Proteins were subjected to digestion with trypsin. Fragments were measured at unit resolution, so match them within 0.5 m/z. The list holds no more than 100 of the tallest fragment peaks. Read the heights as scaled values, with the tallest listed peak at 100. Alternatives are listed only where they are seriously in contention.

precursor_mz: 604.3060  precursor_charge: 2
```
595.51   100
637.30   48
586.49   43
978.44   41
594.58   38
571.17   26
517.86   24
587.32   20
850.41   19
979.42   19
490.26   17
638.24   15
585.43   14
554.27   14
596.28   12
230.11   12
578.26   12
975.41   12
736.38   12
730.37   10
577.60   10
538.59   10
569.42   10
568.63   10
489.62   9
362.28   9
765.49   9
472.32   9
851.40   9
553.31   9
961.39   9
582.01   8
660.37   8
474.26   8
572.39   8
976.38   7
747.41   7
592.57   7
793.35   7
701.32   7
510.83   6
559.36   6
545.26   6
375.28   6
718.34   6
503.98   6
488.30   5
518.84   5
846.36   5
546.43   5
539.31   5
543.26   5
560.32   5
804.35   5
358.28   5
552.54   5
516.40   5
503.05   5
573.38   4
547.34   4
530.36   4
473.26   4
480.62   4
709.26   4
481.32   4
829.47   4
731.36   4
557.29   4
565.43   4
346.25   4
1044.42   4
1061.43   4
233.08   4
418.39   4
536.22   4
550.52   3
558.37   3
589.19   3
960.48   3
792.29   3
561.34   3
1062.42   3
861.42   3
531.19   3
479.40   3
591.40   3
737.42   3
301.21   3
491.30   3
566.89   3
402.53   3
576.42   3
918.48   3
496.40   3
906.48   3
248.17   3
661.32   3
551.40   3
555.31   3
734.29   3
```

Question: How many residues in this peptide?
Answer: The peptide has 10 residues.

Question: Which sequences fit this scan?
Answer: TQQNVFQNTK
Posterior probability: 99%

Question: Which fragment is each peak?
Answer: [(230.11, "b2"), (248.17, "y2"), (358.28, "b3"), (362.28, "y3"), (472.32, "b4 or y4-18"), (490.26, "y4"), (491.30, "y4 iso1"), (553.31, "b5-18"), (554.27, "b5-17"), (555.31, "b5-17 iso1"), (571.17, "b5"), (595.51, "p-18(2+)"), (637.30, "y5"), (638.24, "y5 iso1"), (701.32, "b6-17"), (736.38, "y6"), (737.42, "y6 iso1"), (846.36, "b7"), (850.41, "y7"), (851.40, "y7 iso1"), (978.44, "y8"), (979.42, "y8 iso1"), (1044.42, "b9-17"), (1061.43, "b9")]